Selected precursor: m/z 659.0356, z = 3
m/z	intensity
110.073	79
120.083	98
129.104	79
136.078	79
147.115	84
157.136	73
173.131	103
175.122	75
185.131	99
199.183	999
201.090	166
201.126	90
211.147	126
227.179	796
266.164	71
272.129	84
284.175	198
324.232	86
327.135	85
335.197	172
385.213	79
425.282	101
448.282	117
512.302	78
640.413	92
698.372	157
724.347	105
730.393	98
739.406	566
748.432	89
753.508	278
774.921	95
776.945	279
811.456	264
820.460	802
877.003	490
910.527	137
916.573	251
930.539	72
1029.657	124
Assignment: ILAEAPNN(+0.98)QLVIWLDHK
Posterior probability: 50%
Lower-ranked matches: ILAEAPN(+0.98)NQLVIWLDHK [40%]; ILAEAPNNQ(+0.98)LVIWLDHK [10%]
These differ only in where the modification sits.
Observed mass: 1974.085 Da
Fragment annotation (first sequence):
110.073	79	imm. H
120.083	98	?
129.104	79	y1-H2O
136.078	79	?
147.115	84	y1
157.136	73	internal LA-CO
173.131	103	?
175.122	75	?
185.131	99	internal LA
199.183	999	a2
201.090	166	internal AE
201.126	90	?
211.147	126	?
227.179	796	b2
266.164	71	y2-H2O
272.129	84	internal AEA
284.175	198	y2
324.232	86	?
327.135	85	internal PNN(+0.98)
335.197	172	?
385.213	79	internal LAEA
425.282	101	?
448.282	117	?
512.302	78	y8 2+
640.413	92	?
698.372	157	y5
724.347	105	?
730.393	98	y12-H2O 2+
739.406	566	y12 2+
748.432	89	?
753.508	278	?
774.921	95	y13 2+
776.945	279	?
811.456	264	y6
820.460	802	?
877.003	490	?
910.527	137	y7
916.573	251	?
930.539	72	?
1029.657	124	?

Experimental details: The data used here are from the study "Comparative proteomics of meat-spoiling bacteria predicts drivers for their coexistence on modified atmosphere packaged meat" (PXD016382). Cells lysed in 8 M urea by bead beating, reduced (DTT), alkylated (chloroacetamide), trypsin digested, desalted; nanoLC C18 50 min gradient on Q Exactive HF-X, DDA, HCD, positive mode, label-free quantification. Sample details: material: bacterial cells; medium: meat simulation medium; time: exponential growth phase. The proteins had been digested by trypsin. Which instrument and fragmentation? Q Exactive HF-X and HCD.